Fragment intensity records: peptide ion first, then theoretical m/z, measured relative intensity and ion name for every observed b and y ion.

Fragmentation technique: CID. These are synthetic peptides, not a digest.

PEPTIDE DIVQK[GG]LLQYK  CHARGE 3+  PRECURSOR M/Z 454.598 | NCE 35
155.592 1 y2++
229.118 11 b2
276.163 2 y4++
310.176 3 y2
328.187 4 b3
332.705 2 y5++
349.695 2 b5++
406.237 9 b6++
438.235 8 y3
517.803 6 y7++
526.809 2 b8++
551.319 18 y4
567.338 100 y8++
623.880 1 y9++
664.403 4 y5
698.383 2 b5
811.467 1 b6

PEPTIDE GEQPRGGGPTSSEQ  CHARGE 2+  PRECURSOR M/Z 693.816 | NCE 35
276.119 4 y2
315.130 12 b3
363.151 10 y3
450.183 14 y4
512.744 4 b11++
536.755 45 y11++
551.231 2 y5
556.260 5 b12++
568.284 15 b5
600.784 58 y12++
620.781 89 b13++
625.305 6 b6
648.284 20 y6
665.305 1 y13++
682.327 8 b7
705.305 8 y7
739.348 22 b8
762.326 4 y8
819.348 13 y9
836.401 2 b9
937.449 42 b10
975.449 4 y10
1024.481 44 b11
1072.502 100 y11
1111.513 25 b12
1200.560 3 y12
1240.555 53 b13

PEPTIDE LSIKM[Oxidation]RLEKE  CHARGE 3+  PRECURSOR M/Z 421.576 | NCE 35
148.060 15 y1
201.123 20 b2
276.155 10 y2
373.223 15 b6++
411.213 15 y6++
475.260 65 y7++
494.286 25 b8++
531.802 95 y8++
558.334 80 b9++
575.318 100 y9++

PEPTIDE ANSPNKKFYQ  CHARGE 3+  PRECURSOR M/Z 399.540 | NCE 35
147.076 6 y1
186.087 21 b2
273.119 3 b3
310.140 2 y2
357.203 4 y5++
370.172 2 b4
370.706 2 b7++
414.224 2 y6++
462.751 20 y7++
484.215 2 b5
506.267 100 y8++
525.772 22 b9++
563.288 37 y9++
585.303 1 y4